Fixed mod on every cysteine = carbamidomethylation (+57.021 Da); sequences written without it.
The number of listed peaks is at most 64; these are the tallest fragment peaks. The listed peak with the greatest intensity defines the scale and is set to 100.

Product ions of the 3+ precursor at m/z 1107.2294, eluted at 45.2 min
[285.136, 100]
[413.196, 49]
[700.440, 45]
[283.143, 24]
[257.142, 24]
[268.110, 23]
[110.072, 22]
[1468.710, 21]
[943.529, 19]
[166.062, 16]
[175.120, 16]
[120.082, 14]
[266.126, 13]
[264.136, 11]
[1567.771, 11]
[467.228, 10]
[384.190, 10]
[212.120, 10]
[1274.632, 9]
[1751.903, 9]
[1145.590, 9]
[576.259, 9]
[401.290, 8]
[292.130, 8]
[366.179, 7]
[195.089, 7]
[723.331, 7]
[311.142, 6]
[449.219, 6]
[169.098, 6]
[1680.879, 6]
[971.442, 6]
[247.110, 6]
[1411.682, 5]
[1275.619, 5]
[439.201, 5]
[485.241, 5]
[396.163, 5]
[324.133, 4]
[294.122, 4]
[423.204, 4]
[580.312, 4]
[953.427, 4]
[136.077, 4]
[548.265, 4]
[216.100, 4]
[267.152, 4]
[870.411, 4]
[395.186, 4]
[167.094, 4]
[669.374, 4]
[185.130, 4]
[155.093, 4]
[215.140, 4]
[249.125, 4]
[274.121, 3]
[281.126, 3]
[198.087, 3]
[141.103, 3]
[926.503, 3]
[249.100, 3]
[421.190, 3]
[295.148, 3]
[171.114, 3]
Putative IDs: {"FHQYFFTPANTTIALVGHESDQDGLELLR": "confident, 99%"}
PTMs: none
Chemical formula: C151H223N39O46
Calculated monoisotopic mass: 3318.6309 Da
Share of listed intensity explained: 82%
Cleavages seen: 16 of 28
Marked peaks:
immonium H: 110.072
immonium F: 120.082
immonium Y: 136.077
internal PA-CO: 141.103
internal GH-CO: 167.094
internal PA: 169.098
internal GL: 171.114
y1: 175.120
internal IA: 185.130
internal GH: 195.089
internal NT-H2O: 198.087
internal TI: 215.140
internal NT: 216.100
internal FT: 249.125
a2: 257.142
internal QY-CO: 264.136
internal HQ: 266.126
internal FF-CO: 267.152
internal PAN: 283.143
b2: 285.136
internal QY: 292.130
internal FF: 295.148
internal YF: 311.142
internal GHE: 324.133
internal TPAN: 384.190
b3-H2O: 395.186
y3: 401.290
b3: 413.196
internal VGHE: 423.204
internal QYF: 439.201
internal PANTT: 485.241
a4: 548.265
b4: 576.259
y6: 700.440
b5: 723.331
y8-NH3: 926.503
y8: 943.529
b7-H2O: 953.427
b7: 971.442
y10: 1145.590
y11: 1274.632
y12: 1411.682
y13: 1468.710
y14: 1567.771
y15: 1680.879
y16: 1751.903

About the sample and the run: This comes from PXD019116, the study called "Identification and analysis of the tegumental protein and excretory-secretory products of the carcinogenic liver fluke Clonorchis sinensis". Species in the dataset: Rattus norvegicus and Clonorchis sinensis. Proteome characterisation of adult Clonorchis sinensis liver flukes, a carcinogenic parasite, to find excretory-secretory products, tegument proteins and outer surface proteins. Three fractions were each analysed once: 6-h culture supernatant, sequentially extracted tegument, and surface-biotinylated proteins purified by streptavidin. Experimental condition: time: adult stage. Digestion protease: trypsin. Mass spectrometer: LTQ Orbitrap Elite.